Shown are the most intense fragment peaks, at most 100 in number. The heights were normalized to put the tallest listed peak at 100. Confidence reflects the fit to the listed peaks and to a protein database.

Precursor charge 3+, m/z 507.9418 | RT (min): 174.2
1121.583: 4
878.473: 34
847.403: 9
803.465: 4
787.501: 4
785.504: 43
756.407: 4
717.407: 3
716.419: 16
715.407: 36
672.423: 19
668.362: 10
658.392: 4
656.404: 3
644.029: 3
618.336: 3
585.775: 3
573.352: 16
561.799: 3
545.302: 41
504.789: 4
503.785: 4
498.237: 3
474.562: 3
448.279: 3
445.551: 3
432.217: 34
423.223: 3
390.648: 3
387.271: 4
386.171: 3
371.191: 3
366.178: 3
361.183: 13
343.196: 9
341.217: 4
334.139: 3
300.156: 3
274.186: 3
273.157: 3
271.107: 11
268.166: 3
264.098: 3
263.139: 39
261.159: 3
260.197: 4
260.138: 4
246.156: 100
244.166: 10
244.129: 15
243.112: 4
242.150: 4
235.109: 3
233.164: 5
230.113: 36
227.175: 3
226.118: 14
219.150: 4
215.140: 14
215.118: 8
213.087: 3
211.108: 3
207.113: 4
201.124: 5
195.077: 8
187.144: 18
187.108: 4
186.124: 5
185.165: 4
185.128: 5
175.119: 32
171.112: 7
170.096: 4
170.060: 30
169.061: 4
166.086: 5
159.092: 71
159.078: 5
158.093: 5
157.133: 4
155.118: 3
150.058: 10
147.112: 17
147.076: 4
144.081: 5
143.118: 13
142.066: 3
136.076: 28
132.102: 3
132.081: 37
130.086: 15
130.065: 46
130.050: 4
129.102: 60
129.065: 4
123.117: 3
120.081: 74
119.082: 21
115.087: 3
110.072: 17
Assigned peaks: 175.119 -> y1 +R; 246.156 -> y2 +A; 361.183 -> y3 +D; 432.217 -> y4 +A; 545.302 -> y5 +L; 273.157 -> y5^2; 658.392 -> y6 +I; 715.407 -> y7 +G; 878.473 -> y8 +Y; 503.785 -> y9^2 +K; 1121.583 -> y10 +D; 668.362 -> y12^2 +TL; 158.093 -> y1-NH3; 498.237 -> b4-H2O; 847.403 -> b7-NH3; 260.138 -> a2; 300.156 -> int. LAD; 371.191 -> int. LADA; 136.076 -> immonium Y; 159.092 -> immonium W
Hits:
1. WTLDKYGILADAR - 0.99
Formula: C70H108N18O20
Mass error: +3.2 ppm
Protein match: Fermitin family homolog 3 (FERMT3, Q86UX7)
Protein positions: 78-90
Protein's organism: Homo sapiens
Residues the ladder does not order: T2-L3

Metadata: Taxon: Homo sapiens. Dissociation method: HCD.